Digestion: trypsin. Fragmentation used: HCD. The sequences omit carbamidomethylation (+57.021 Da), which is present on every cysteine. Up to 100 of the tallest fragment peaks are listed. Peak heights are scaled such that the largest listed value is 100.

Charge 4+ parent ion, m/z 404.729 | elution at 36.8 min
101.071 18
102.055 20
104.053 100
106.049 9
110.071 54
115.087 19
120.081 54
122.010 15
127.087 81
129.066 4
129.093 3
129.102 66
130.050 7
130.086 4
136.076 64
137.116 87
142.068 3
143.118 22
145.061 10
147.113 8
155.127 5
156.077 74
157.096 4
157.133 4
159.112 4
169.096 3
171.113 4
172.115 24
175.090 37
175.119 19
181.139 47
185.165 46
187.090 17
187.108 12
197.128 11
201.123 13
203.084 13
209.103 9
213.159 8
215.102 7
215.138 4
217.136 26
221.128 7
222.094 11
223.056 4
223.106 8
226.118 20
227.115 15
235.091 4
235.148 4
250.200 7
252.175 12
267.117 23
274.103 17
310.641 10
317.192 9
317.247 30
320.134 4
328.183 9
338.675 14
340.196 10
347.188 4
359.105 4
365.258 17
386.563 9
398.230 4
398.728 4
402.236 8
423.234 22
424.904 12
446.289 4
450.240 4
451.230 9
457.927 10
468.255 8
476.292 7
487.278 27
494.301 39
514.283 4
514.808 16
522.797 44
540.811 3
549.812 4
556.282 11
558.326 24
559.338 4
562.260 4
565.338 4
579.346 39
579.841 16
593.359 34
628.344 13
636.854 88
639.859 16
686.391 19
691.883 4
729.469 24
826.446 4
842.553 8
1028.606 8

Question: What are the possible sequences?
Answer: MLVDLAKSRGVEAAR (0.99)

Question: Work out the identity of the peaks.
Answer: {"102.055": "imm(E)", "104.053": "imm(M)", "175.119": "y1", "217.136": "a2", "317.192": "y3", "328.183": "internal LVD", "386.563": "y11 3+", "423.234": "y8 2+", "424.904": "y12 3+", "457.927": "y13 3+", "487.278": "y9 2+", "514.283": "y10-NH3 2+", "522.797": "y10 2+", "579.346": "y11 2+", "628.344": "y12-NH3 2+", "636.854": "y12 2+", "686.391": "y13 2+"}

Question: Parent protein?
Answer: Glucose-6-phosphate isomerase (GPI, P06744), residues 67 to 81.